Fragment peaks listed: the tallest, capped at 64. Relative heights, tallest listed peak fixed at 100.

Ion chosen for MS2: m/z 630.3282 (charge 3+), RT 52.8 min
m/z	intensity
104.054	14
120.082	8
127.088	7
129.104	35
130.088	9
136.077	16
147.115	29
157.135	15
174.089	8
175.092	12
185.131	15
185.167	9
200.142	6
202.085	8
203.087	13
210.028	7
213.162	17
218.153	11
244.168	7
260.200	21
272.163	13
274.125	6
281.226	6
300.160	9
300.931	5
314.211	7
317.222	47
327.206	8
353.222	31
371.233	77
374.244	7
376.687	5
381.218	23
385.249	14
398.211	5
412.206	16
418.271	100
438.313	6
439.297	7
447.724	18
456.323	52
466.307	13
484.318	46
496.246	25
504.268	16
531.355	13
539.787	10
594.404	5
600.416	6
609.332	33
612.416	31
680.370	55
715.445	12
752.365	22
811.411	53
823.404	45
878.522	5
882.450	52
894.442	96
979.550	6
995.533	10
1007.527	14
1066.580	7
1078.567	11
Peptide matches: {"KPNPEDAAALAMAIDYAK": 0.99}
Mods: none; Chemical formula: C83H133N21O27S; Calculated monoisotopic mass: 1887.9400 Da; Intensity explained: 54%; Bonds covered: 11 of 17; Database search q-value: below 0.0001; Observed mass: 1887.963 Da; Residues the ladder does not order: K1-A7
Fragment ions:
104.054	14	immonium M
120.082	8	?
127.088	7	?
129.104	35	y1-H2O
130.088	9	y1-NH3
136.077	16	immonium Y
147.115	29	y1
157.135	15	int. AL-CO
174.089	8	?
175.092	12	int. AM-CO
185.131	15	int. AL
185.167	9	?
200.142	6	y2-H2O
202.085	8	?
203.087	13	int. AM
210.028	7	?
213.162	17	?
218.153	11	y2
244.168	7	?
260.200	21	?
272.163	13	?
274.125	6	int. AMA
281.226	6	?
300.160	9	int. AID
300.931	5	?
314.211	7	?
317.222	47	?
327.206	8	int. AAAL
353.222	31	?
371.233	77	?
374.244	7	?
376.687	5	b7++
381.218	23	y3
385.249	14	?
398.211	5	?
412.206	16	b8++
418.271	100	?
438.313	6	?
439.297	7	?
447.724	18	b9++
456.323	52	?
466.307	13	?
484.318	46	?
496.246	25	y4
504.268	16	b10++
531.355	13	?
539.787	10	b11++
594.404	5	?
600.416	6	?
609.332	33	y5
612.416	31	?
680.370	55	y6
715.445	12	?
752.365	22	b7
811.411	53	y7
823.404	45	b8
878.522	5	?
882.450	52	y8
894.442	96	b9
979.550	6	?
995.533	10	y9
1007.527	14	b10
1066.580	7	y10
1078.567	11	b11

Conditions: Sample conditions: material: bacterial cells; medium: meat simulation medium; time: exponential growth phase. The protease here was trypsin. The spectra come from Q Exactive HF-X, and fragmentation was by HCD.